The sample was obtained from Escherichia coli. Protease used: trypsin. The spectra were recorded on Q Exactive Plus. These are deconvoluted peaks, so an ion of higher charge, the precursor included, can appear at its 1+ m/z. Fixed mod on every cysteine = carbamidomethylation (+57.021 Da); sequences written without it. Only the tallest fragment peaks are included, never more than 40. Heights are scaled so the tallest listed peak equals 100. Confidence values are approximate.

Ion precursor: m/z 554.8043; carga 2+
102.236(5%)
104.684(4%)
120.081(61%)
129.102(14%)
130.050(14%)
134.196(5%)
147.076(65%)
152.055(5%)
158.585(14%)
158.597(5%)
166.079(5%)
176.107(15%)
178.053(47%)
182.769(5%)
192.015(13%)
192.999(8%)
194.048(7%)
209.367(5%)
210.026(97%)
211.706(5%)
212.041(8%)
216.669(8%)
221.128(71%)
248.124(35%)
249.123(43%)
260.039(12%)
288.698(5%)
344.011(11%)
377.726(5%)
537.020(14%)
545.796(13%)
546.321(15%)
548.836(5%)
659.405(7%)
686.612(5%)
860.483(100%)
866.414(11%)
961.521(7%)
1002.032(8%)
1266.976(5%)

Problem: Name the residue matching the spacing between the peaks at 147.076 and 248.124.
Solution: The difference is 101.048, which corresponds to threonine (T), residue mass 101.048.

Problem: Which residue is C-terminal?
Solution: Glutamine (Q).

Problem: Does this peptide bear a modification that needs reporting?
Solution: No modifications to list.

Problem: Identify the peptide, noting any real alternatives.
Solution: FTSNIKGLTQ
Chance of being right: 99%

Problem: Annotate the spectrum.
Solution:
ion	m/z
y1	147.076
y2	248.124
y5	546.321
y6	659.405
y8	860.483
y9	961.521
b2	249.123
y1-NH3	130.050
a2	221.128
parent-H2O++	545.796
F immonium	120.081

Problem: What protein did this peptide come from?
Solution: Flagellin (fliC, P04949), residues 54 to 63.

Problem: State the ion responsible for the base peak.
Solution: m/z 860.483 is identified as y8, representing the last 8 residues (SNIKGLTQ), charge 1+.